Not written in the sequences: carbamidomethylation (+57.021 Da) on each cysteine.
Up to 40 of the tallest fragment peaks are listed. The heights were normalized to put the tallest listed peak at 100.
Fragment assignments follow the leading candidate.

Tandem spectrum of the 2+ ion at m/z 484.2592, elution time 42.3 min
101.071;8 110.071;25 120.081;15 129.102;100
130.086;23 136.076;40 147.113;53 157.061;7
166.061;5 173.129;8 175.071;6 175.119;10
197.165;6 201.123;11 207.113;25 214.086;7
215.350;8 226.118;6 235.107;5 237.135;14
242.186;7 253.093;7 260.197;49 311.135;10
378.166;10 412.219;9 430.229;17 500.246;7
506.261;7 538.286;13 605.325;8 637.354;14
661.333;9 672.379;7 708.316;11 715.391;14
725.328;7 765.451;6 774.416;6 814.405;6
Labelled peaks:
y1: 147.11
y2: 260.20
y4: 538.29
y5: 637.35
y6: 765.45
b4: 430.23
b6: 708.32
y1-H2O: 129.10
y1-NH3: 130.09
y2-H2O: 242.19
b4-H2O: 412.22
a2: 175.07
internal VYD: 378.17
internal DKVY: 506.26
imm(Y): 136.08
Putative peptide: SDKVYDIK (prob. 99%)
Mods: none
Elemental formula: C43H70N10O15
Calculated monoisotopic mass: 966.5022 Da
Mass error: +1.7 ppm
Intensity explained: 60%
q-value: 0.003
Observed mass: 966.504 Da

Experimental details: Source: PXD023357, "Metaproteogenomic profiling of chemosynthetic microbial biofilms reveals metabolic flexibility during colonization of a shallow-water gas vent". Sample details: organism: microbial mat metagenome (Epsilon- and Gammaproteobacteria); material: filamentous microbial biofilm; setting: shallow-water marine gas vent, about 3 m depth; extract: total protein, Laemmli buffer and urea, in-gel trypsin digest; method: label-free nanoLC-MS/MS, C18, Q Exactive HF, data-dependent acquisition. Digestion enzyme: trypsin.